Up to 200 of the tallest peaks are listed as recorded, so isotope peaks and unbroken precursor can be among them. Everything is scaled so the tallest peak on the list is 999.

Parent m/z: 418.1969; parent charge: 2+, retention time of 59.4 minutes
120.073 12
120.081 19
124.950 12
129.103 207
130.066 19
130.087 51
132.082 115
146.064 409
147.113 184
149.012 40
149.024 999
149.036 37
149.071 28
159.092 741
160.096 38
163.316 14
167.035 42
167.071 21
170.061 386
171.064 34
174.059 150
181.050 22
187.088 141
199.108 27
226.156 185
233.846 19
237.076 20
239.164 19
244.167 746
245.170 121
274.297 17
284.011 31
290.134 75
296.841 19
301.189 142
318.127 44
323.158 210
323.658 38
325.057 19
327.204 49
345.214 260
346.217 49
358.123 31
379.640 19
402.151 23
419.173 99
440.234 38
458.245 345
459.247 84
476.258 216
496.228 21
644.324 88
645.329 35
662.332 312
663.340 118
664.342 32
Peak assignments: 244.167 -> y2 | 159.092 -> imm. W | 146.064 -> a1 | 458.245 -> y4-H2O | 662.332 -> y5 | 345.214 -> y3 | 476.258 -> y4 | 323.158 -> y5-NH3++ | 129.103 -> y1-H2O | 226.156 -> y2-H2O | 147.113 -> y1 | 174.059 -> b1 | 245.170 -> y2 13C | 663.340 -> y5 13C | 419.173 -> internal-WMT | 644.324 -> y5-H2O | 459.247 -> y4-H2O 13C | 290.134 -> internal-WM-CO | 130.087 -> y1-NH3 | 346.217 -> y3 13C | 327.204 -> y3-H2O | 318.127 -> internal-WM | 160.096 -> imm. W 13C | 323.658 -> y5-NH3++ 13C | 645.329 -> y5-H2O 13C | 664.342 -> y5 13C2 | 199.108 -> internal-TP
ID: (+42.01)-MWMTPK
Match probability: 0.99
Not ruled out: none in contention
Precursor mass error: +2.9 ppm; Bonds covered: 5 of 5; Measured neutral mass: 834.379 Da; Order not shown by the fragments: none

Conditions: The sample comes from Homo sapiens. Digestion: trypsin. Fragmentation | HCD.